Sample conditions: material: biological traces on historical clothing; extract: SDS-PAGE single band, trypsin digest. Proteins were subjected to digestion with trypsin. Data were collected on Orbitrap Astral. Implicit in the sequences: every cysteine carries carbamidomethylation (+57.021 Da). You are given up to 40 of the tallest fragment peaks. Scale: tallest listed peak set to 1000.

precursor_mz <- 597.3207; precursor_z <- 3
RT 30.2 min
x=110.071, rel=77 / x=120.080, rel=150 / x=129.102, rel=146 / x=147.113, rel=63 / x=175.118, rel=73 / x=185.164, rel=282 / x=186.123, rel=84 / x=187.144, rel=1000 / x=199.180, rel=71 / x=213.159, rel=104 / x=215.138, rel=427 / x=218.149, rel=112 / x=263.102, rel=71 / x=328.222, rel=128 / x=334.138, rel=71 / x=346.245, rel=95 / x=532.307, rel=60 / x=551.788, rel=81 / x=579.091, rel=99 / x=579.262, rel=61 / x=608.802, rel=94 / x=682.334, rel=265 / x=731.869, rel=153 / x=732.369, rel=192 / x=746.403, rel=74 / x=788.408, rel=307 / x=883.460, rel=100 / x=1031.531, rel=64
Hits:
- TLLVFDAFHDVADKAK [99%]
Modified residues: none | Chemical formula: C83H128N20O24 | Theoretical neutral mass: 1788.9410 Da | Error: -0.4 ppm | Precursor neutral mass: 1788.940 Da
Assigned peaks:
ion	m/z
imm(H)	110.071
imm(F)	120.080
y1-H2O	129.102
y1	147.113
int. LV-CO	185.164
a2	187.144
int. LV	213.159
b2	215.138
y2	218.149
int. FD	263.102
b3	328.222
int. FDA	334.138
y3	346.245
y5	532.307
y11 2+	608.802
y12 2+	682.334
y13 2+	731.869
y13 2+ M+1	732.369
y7	746.403
y14 2+	788.408
y8	883.460